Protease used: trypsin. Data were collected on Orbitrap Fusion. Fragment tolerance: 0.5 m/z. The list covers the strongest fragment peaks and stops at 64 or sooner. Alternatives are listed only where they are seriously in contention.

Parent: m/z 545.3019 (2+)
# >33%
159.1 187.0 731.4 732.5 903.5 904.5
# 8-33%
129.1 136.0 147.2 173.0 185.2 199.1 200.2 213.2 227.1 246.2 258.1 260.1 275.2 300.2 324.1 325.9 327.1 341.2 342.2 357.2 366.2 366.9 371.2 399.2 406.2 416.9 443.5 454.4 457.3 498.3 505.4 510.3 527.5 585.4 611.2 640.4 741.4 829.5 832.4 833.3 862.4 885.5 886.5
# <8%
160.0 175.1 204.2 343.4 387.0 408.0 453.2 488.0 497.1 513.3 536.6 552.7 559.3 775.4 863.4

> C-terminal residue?
It is lysine (K).

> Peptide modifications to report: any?
None.

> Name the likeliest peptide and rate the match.
SVATPEVMKK
Certainty: firm, 99%
Competing matches: -

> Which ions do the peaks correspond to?
129.1 y1-H2O, 147.2 y1, 159.1 a2, 187.0 b2, 258.1 b3, 275.2 y2, 341.2 b4-H2O, 366.2 y6++, 406.2 y3, 416.9 y7++, 505.4 y4, 585.4 b6, 731.4 y6, 732.5 y6 M+1, 832.4 y7, 833.3 y7 M+1, 885.5 y8-H2O, 886.5 y8-H2O M+1, 903.5 y8, 904.5 y8 M+1

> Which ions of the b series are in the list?
b2, b3 and b6.

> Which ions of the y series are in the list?
y1, y2, y3, y4, y6, y7 and y8.

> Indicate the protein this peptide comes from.
Glycosyl hydrolase family protein (BGLC1, A0A1P8BG25), residues 137 to 146 (not unique: other genes encoding it, 1).